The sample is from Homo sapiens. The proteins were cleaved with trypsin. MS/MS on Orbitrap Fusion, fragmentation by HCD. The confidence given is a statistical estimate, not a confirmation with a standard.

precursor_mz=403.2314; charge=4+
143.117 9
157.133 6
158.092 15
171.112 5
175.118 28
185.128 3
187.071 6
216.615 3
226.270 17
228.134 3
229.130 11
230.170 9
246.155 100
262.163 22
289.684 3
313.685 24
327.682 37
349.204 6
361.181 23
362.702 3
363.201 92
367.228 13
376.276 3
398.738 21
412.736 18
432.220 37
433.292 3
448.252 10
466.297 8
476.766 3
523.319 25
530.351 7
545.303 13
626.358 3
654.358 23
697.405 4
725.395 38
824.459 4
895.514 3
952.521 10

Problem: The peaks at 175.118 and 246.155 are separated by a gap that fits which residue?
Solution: The two peaks differ by 71.037; this matches alanine (A), residue mass 71.037.

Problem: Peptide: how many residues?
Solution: Residues: 14.

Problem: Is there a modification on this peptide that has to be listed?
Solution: Yes; a TMT 6/10/11-plex tag on the N-terminus.

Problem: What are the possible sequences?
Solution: (+229.16)-HVGMAVAGLLADAR
Estimated confidence: confident

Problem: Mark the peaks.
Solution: {"143.117": "int(AV-CO)", "157.133": "int(LA-CO)", "158.092": "y1-NH3", "171.112": "int(AV)", "175.118": "y1", "185.128": "int(LA)", "187.071": "int(AD)", "216.615": "y4++", "228.134": "int(VAG)", "229.130": "y2-NH3", "230.170": "whole tag", "246.155": "y2", "262.163": "b3++", "327.682": "b4++", "349.204": "y7-H2O++", "361.181": "y3", "363.201": "b5++", "367.228": "b1", "412.736": "b6++", "432.220": "y4", "448.252": "b7++", "466.297": "b2", "476.766": "b8++", "523.319": "b3", "545.303": "y5", "626.358": "a4", "654.358": "b4", "697.405": "a5", "725.395": "b5", "824.459": "b6", "952.521": "b8"}

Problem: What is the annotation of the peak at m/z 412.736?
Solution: m/z 412.736 = b6++; the first 6 residues (HVGMAV), charge 2+.

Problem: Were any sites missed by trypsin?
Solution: Count: 0.